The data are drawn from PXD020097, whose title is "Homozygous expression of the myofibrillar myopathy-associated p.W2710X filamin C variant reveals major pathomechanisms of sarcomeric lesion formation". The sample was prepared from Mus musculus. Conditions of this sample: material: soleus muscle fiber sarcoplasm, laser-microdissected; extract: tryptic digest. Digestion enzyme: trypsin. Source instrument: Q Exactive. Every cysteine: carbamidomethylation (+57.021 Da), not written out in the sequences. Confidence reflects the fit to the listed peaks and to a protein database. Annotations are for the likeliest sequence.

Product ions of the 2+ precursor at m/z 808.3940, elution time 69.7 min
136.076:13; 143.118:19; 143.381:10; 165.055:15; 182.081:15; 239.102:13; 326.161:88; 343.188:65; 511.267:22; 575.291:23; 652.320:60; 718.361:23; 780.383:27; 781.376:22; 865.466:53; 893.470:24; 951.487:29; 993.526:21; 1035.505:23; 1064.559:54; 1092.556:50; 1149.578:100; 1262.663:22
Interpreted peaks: y1 +Y at 182.08, y2 +G at 239.10, b2 +WR at 343.19, b5 +PPD at 652.32, b6 +Q at 780.38, b7 +I at 893.47, b9^2 +GA at 511.27, b10 +A at 1092.56, b11 +G at 1149.58, b11^2 at 575.29, b12 +L at 1262.66, b2-17 at 326.16, a7 at 865.47, a10 at 1064.56, Y immonium at 136.08
First choice: WRPPDQIGAAGLDGY (secure, 99%)
Modified residues: none; Calculated mass: 1614.7791 Da; Error: -3.5 ppm; Bond coverage: 10 of 14; Organism: Mus musculus; Observed mass: 1614.773 Da; Peptide ends: one end was not made by the enzyme; Order taken from the database: W1-R2, P3-D5, G8-A9